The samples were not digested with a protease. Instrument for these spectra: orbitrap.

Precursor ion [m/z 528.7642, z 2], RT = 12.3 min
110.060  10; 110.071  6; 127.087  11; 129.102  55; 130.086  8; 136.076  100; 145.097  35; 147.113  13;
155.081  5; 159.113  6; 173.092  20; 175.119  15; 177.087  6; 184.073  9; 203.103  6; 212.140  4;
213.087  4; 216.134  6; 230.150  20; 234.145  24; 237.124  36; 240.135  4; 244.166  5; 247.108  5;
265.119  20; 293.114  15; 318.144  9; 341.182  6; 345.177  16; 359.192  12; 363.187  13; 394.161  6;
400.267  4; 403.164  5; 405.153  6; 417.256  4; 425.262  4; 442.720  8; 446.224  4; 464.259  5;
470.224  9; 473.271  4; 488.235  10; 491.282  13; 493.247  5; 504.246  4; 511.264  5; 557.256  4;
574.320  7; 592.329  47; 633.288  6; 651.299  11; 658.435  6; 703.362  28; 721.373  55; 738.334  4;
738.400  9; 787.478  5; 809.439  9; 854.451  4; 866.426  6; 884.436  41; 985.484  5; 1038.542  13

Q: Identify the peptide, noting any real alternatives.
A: ATYETKESK (prob. 0.99)

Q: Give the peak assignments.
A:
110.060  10 ?; 110.071  6 ?; 127.087  11 ?; 129.102  55 y1-H2O; 130.086  8 y1-NH3; 136.076  100 imm Y; 145.097  35 a2; 147.113  13 y1;
155.081  5 b2-H2O; 159.113  6 ?; 173.092  20 b2; 175.119  15 ?; 177.087  6 ?; 184.073  9 ?; 203.103  6 ?; 212.140  4 int. TK-H2O;
213.087  4 ?; 216.134  6 y2-H2O; 230.150  20 int. TK; 234.145  24 y2; 237.124  36 int. TY-CO; 240.135  4 ?; 244.166  5 ?; 247.108  5 int. TY-H2O;
265.119  20 int. TY; 293.114  15 int. YE; 318.144  9 b3-H2O; 341.182  6 int. ETK-H2O; 345.177  16 y3-H2O; 359.192  12 int. ETK; 363.187  13 y3; 394.161  6 int. TYE;
400.267  4 ?; 403.164  5 ?; 405.153  6 ?; 417.256  4 ?; 425.262  4 ?; 442.720  8 y7 2+; 446.224  4 int. TKES; 464.259  5 ?;
470.224  9 ?; 473.271  4 y4-H2O; 488.235  10 int. ETKE; 491.282  13 y4; 493.247  5 y8 2+; 504.246  4 ?; 511.264  5 ?; 557.256  4 ?;
574.320  7 y5-H2O; 592.329  47 y5; 633.288  6 ?; 651.299  11 ?; 658.435  6 ?; 703.362  28 y6-H2O; 721.373  55 y6; 738.334  4 ?;
738.400  9 ?; 787.478  5 ?; 809.439  9 ?; 854.451  4 ?; 866.426  6 y7-H2O; 884.436  41 y7; 985.484  5 y8; 1038.542  13 ?

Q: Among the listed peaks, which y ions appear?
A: y1, y2, y3, y4, y5, y6, y7 and y8.

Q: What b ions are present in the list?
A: b2.